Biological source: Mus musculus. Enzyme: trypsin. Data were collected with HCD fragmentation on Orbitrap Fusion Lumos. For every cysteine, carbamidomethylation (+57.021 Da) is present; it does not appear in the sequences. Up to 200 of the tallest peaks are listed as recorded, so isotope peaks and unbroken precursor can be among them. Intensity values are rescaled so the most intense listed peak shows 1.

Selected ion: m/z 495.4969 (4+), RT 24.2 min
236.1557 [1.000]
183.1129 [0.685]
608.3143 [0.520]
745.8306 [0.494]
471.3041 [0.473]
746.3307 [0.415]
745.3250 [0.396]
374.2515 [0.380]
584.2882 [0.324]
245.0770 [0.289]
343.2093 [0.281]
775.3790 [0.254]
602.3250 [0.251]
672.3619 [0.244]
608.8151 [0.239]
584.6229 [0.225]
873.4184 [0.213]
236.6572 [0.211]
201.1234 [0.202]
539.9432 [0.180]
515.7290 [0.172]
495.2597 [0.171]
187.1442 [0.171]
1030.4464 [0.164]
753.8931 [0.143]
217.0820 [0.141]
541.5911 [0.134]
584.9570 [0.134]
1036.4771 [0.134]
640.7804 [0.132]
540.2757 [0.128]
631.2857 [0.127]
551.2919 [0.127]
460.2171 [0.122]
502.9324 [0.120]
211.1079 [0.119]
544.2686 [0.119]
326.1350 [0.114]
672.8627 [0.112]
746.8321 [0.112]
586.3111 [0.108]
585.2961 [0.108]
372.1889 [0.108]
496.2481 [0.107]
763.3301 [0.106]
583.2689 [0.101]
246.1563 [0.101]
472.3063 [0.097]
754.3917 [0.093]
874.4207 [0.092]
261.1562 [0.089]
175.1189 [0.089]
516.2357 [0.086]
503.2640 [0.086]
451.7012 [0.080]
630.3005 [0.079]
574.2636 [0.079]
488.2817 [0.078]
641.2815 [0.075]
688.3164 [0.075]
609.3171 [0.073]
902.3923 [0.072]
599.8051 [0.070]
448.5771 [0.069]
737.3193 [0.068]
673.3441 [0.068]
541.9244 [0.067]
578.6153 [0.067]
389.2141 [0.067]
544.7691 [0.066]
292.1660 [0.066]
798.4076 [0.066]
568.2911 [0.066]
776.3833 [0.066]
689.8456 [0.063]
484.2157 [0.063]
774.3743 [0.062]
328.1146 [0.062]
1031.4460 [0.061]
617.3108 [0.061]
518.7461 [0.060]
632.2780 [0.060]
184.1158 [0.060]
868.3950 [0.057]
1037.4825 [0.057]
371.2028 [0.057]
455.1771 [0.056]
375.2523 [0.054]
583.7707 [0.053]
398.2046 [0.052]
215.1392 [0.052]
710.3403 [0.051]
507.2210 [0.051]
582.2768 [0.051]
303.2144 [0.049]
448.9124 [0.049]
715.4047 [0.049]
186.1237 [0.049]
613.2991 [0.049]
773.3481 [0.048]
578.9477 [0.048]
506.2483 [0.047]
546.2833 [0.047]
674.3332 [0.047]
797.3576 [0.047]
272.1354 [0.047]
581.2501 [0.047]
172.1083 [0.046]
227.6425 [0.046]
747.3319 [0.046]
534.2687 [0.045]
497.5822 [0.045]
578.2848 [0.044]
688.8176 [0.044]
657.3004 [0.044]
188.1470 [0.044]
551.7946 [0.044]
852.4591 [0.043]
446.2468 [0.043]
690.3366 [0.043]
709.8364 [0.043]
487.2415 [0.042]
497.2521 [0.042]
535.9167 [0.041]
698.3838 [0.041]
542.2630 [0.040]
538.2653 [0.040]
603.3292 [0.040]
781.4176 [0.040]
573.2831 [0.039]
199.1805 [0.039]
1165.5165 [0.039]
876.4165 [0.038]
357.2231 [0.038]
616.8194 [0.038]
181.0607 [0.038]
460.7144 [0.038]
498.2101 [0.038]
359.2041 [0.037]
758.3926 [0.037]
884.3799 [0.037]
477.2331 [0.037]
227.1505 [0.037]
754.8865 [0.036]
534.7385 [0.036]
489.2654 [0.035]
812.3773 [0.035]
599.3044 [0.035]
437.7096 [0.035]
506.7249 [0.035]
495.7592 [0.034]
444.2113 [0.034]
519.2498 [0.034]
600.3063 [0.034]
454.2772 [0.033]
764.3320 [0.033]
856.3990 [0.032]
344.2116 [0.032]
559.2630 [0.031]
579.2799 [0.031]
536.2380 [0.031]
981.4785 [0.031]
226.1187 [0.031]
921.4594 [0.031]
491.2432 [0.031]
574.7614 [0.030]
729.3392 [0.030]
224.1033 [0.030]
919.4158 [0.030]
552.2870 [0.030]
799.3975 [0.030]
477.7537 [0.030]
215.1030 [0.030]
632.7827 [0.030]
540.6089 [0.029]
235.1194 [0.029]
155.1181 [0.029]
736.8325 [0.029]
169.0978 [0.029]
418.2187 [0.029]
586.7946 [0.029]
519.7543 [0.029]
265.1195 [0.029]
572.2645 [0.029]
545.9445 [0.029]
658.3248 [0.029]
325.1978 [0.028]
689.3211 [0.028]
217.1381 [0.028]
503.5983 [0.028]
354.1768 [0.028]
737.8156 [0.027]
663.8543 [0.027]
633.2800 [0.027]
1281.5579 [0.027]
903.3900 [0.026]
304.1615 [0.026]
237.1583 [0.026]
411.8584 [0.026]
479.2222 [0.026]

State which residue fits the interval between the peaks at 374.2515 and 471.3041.
The distance between the peaks is 97.0526, which fits the residue mass of proline (P), 97.0528.

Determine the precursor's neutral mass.
Subtract 1.00728 from the m/z and multiply the result by 4: 1977.958 Da.

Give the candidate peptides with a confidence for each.
EVDEYKNFRPDDPARK [near certain, 99%]

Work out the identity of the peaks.
236.1557 (y4^2); 608.3143 (y10^2); 745.8306 (b12-H2O^2); 471.3041 (y4); 746.3307 (b12-H2O^2 M+1); 374.2515 (y3); 584.2882 (y14^3); 245.0770 (internal-DE); 672.3619 (y11^2); 608.8151 (y10^2 M+1); 584.6229 (y14^3 M+1); 236.6572 (y4^2 M+1); 201.1234 (a2); 753.8931 (y12^2); 217.0820 (internal-DE-CO); 584.9570 (y14^3 M+2); 551.2919 (y9^2); 502.9324 (y12^3); 211.1079 (b2-H2O); 326.1350 (b3-H2O); 672.8627 (y11^2 M+1); 746.8321 (b12-H2O^2 M+2); 585.2961 (y14^3 M+3); 472.3063 (y4 M+1); 754.3917 (y12^2 M+1); 503.2640 (y12^3 M+1); 688.3164 (b11-H2O^2); 609.3171 (y10^2 M+2); 599.8051 (y10-NH3^2); 448.5771 (y11^3); 292.1660 (internal-YK); 798.4076 (y7); 484.2157 (internal-RPDD); 328.1146 (internal-PDD); 617.3108 (y15^3); 455.1771 (b4-H2O); 375.2523 (y3 M+1); 582.2768 (b9-H2O^2); 303.2144 (y2); 448.9124 (y11^3 M+1); 546.2833 (y13^3 M+1); 227.6425 (y4-NH3^2); 747.3319 (b12-H2O^2 M+3); 688.8176 (b11-H2O^2 M+1); 551.7946 (y9^2 M+1); 357.2231 (y3-NH3); 754.8865 (y12^2 M+2); 599.3044 (y10-H2O^2); 600.3063 (y10-NH3^2 M+1); 454.2772 (y4-NH3); 536.2380 (internal-DEYK); 491.2432 (p-NH3^4); 215.1030 (internal-VD); 169.0978 (internal-PA); 418.2187 (internal-NFR); 545.9445 (y13^3); 325.1978 (internal-PAR); 689.3211 (b11-H2O^2 M+2); 503.5983 (y12^3 M+2); 663.8543 (y11-NH3^2); 237.1583 (y4^2 M+2)

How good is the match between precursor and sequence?
The theoretical value, m/z 495.4959, yields a relative error of +2.0 ppm.